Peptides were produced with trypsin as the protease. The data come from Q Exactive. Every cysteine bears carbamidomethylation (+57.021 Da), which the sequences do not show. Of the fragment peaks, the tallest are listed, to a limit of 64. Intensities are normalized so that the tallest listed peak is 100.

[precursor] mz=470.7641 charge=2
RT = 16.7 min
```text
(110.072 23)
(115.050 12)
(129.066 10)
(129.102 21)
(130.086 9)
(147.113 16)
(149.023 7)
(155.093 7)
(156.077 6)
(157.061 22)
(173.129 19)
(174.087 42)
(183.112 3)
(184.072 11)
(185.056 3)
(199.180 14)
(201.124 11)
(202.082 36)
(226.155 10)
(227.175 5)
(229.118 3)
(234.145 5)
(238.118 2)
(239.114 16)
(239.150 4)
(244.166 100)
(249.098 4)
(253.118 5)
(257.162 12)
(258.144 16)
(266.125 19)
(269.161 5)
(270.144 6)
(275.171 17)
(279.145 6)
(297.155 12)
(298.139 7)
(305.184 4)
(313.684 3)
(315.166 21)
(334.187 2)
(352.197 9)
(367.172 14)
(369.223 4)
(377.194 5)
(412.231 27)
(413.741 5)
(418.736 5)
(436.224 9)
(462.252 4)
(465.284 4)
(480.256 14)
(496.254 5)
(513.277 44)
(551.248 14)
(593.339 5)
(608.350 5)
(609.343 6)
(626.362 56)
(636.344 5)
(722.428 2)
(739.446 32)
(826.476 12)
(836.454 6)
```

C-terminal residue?
Residue: lysine (K).

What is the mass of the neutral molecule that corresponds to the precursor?
(m/z − 1.00728) × 2 = 939.514 Da.

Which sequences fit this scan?
  NSLLTHQK - 99%

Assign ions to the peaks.
626.36,y5
513.28,y4
174.09,a2
202.08,b2
739.45,y6
412.23,y3
110.07,imm(H)
315.17,b3
129.10,y1-H2O
173.13,internal SL-CO
266.13,internal HQ
275.17,y2
147.11,y1
239.11,internal TH
258.14,y2-NH3
367.17,internal THQ
480.26,internal LTHQ
199.18,internal LL-CO
297.16,b3-H2O
257.16,y2-H2O
826.48,y7
201.12,internal SL
184.07,b2-H2O
130.09,y1-NH3
352.20,internal LTH
298.14,b3-NH3
608.35,y5-H2O
227.18,internal LL
413.74,y7 2+
496.25,y4-NH3
462.25,precursor-NH3 2+
465.28,internal LLTH
183.11,internal SL-H2O
185.06,b2-NH3
313.68,y5 2+
334.19,internal LTH-H2O

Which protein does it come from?
PBP1A family penicillin-binding protein (PV946_01115, A0AAP3YC01), residues 160 to 167 (not unique: other genes encoding it, 1).

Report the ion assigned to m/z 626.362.
The peak at m/z 626.362 is the ion y5, which here means the last 5 residues (LTHQK), charge 1+.